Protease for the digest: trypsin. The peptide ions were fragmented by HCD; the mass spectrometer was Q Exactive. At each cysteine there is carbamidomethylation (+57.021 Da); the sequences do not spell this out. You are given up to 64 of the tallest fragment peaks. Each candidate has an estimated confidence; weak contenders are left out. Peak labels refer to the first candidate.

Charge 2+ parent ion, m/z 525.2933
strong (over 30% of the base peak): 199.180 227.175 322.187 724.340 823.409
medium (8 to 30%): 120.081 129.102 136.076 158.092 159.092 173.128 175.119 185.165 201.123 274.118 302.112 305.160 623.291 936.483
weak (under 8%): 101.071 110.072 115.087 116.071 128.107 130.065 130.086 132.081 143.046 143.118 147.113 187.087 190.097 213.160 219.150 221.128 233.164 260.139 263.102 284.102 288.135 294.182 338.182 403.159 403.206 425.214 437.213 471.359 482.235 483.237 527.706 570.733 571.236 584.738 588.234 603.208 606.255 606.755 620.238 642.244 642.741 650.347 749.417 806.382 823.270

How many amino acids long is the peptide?
8 residues long.

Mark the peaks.
175.119 [y1 +R], 322.187 [y2 +F], 437.213 [y3 +D], 623.291 [y4 +W], 724.340 [y5 +T], 823.409 [y6 +V], 227.175 [b2 +LL], 158.092 [y1-17], 305.160 [y2-17], 806.382 [y6-17], 403.206 [y6-18^2], 199.180 [a2], 173.128 [VT-28 internal], 185.165 [LV-28 internal], 201.123 [VT internal], 213.160 [LV internal], 260.139 [TW-28 internal], 263.102 [DF internal], 274.118 [WD-28 internal], 288.135 [TW internal], 302.112 [WD internal], 403.159 [TWD internal], 120.081 [Imm-F], 159.092 [Imm-W]

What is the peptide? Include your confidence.
LLVTWDFR - 0.99

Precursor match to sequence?
The calculated m/z is 525.2926, so the error is +1.4 ppm.

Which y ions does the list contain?
y1, y2, y3, y4, y5 and y6.